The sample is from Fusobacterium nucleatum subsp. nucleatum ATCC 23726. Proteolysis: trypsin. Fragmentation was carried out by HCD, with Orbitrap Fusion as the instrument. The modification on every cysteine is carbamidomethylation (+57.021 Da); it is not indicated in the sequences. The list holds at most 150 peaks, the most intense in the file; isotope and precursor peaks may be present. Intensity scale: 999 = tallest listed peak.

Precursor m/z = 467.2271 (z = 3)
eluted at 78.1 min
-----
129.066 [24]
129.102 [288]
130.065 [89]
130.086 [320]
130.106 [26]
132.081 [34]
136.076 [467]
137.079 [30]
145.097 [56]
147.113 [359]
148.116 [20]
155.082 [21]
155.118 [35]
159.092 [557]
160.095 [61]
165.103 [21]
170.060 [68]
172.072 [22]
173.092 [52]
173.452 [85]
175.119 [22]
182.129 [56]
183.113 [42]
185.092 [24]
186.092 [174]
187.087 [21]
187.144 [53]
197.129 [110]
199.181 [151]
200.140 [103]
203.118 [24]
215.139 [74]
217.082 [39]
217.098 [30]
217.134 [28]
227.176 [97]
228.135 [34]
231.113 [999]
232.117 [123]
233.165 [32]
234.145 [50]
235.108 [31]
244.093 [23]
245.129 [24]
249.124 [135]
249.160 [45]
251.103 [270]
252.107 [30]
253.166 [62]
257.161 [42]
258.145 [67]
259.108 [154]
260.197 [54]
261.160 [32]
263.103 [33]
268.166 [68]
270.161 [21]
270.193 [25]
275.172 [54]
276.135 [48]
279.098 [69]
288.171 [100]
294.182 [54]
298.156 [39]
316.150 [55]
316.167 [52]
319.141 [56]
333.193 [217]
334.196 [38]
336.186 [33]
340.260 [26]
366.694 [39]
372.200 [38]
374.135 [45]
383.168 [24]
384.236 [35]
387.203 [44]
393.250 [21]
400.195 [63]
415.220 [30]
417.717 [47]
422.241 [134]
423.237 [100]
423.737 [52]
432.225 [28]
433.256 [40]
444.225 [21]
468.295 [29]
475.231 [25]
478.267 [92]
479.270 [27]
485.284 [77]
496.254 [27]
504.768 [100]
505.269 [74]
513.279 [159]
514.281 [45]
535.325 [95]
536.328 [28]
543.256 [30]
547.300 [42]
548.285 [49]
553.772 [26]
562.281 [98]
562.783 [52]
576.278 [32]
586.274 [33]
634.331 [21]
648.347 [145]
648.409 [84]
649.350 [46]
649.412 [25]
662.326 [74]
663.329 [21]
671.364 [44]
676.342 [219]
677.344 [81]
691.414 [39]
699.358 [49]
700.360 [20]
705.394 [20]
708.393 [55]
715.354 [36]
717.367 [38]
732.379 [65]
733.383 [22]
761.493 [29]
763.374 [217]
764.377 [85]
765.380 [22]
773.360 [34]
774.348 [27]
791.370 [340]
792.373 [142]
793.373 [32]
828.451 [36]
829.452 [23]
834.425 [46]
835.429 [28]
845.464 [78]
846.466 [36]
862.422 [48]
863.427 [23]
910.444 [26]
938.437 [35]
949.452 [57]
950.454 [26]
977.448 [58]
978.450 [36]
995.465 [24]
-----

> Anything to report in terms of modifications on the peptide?
No.

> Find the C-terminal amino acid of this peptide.
K = lysine.

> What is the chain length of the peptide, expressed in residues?
It contains 10 residues.

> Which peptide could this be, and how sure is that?
EFDYLRNEWK
Probability correct: 99%

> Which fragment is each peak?
129.102 = y1-18 | 130.086 = y1-17 | 130.106 = y1-18 13C | 136.076 = imm. Y | 137.079 = imm. Y 13C | 147.113 = y1 | 148.116 = y1 13C | 159.092 = imm. W | 160.095 = imm. W 13C | 249.124 = a2 | 259.108 = b2-18 | 316.167 = y2-17 | 333.193 = y2 | 334.196 = y2 13C | 366.694 = y5(2+) | 374.135 = b3-18 | 384.236 = int. LRN | 400.195 = int. RNE | 423.237 = y6(2+) | 423.737 = y6(2+) 13C | 433.256 = int. YLR | 444.225 = y3-18 | 496.254 = y7-17(2+) | 504.768 = y7(2+) | 505.269 = y7(2+) 13C | 513.279 = int. LRNE | 514.281 = int. LRNE 13C | 547.300 = int. YLRN | 548.285 = int. DYLR | 553.772 = y8-17(2+) | 562.281 = y8(2+) | 562.783 = y8(2+) 13C | 576.278 = y4 | 586.274 = int. RNEW | 715.354 = y5-17 | 732.379 = y5 | 733.383 = y5 13C | 845.464 = y6 | 846.466 = y6 13C | 910.444 = a7 | 938.437 = b7